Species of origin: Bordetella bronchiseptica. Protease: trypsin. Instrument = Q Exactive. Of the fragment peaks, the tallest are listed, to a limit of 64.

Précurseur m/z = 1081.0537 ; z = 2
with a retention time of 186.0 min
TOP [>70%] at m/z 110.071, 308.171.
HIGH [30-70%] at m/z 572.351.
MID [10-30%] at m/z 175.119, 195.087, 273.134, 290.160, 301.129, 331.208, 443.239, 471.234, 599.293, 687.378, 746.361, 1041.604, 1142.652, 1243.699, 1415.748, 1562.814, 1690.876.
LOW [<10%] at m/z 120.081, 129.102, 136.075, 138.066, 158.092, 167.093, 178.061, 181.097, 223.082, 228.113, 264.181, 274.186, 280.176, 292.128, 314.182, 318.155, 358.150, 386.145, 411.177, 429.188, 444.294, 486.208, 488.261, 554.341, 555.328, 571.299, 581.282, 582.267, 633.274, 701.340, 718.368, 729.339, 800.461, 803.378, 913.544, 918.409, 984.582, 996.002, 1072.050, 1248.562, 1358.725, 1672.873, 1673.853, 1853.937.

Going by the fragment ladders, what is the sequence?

The precursor ion (m/z 1081.0537, charge 2+) has a neutral mass of 2160.093 Da.

y series | from C-terminus | start H2O + H+ (19.018):
y1 175.119: +156.101 = R
y2 274.186: +99.067 = V
y3 331.208: +57.022 = G
y4 444.294: +113.086 = L/I
y5 572.351: +128.057 = Q
y6 687.378: +115.027 = D
y7 800.461: +113.083 = L/I
y8 913.544: +113.083 = L/I
y9 984.582: +71.038 = A
y10 1041.604: +57.022 = G
y11 1142.652: +101.048 = T
y12 1243.699: +101.047 = T
y13 1358.725: +115.026 = D
y14 1415.748: +57.023 = G
y15 1562.814: +147.066 = F
y16 1690.876: +128.062 = Q
y17 1853.937: +163.061 = Y
Delta mass, final y ion to intact peptide (MH+): 307.16 = a gap of unknown composition

b ladder, read from the N-terminal end, beginning with a proton (1.007):
b 308.171: +307.164 = a gap of unknown composition
b 471.234: +163.063 = Y
b 599.293: +128.059 = Q
b 746.361: +147.068 = F
b 803.378: +57.017 = G
b 918.409: +115.031 = D
b 1248.562: +330.153 = a gap of unknown composition

Putting the steps together: <307.164>YQFGDTTGALLDQLGVR. This is not a full sequence. Each L may be isoleucine.

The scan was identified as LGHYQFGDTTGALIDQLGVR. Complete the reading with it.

- LGH: calculated 307.164, observed 307.164
Total: 2160.096 Da calculated, 2160.093 Da from the precursor.

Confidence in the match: secure, 99%
Peak labels:
m/z 175.119: y1
m/z 274.186: y2
m/z 331.208: y3
m/z 444.294: y4
m/z 572.351: y5
m/z 687.378: y6
m/z 800.461: y7
m/z 913.544: y8
m/z 984.582: y9
m/z 1041.604: y10
m/z 1142.652: y11
m/z 1243.699: y12
m/z 1358.725: y13
m/z 1415.748: y14
m/z 1562.814: y15
m/z 1690.876: y16
m/z 1853.937: y17
m/z 996.002: y18++
m/z 308.171: b3
m/z 471.234: b4
m/z 599.293: b5
m/z 746.361: b6
m/z 803.378: b7
m/z 918.409: b8
m/z 1248.562: b12
m/z 158.092: y1-NH3
m/z 314.182: y3-NH3
m/z 555.328: y5-NH3
m/z 1672.873: y16-H2O
m/z 1673.853: y16-NH3
m/z 290.160: b3-H2O
m/z 581.282: b5-H2O
m/z 582.267: b5-NH3
m/z 729.339: b6-NH3
m/z 280.176: a3
m/z 443.239: a4
m/z 571.299: a5
m/z 718.368: a6
m/z 1072.050: precursor-H2O++
m/z 167.093: int. GH-CO
m/z 195.087: int. GH
m/z 273.134: int. HY-CO
m/z 292.128: int. YQ
m/z 301.129: int. HY
m/z 358.150: int. GHY
m/z 429.188: int. HYQ
m/z 486.208: int. GHYQ
m/z 110.071: immonium H
m/z 120.081: immonium F
m/z 136.075: immonium Y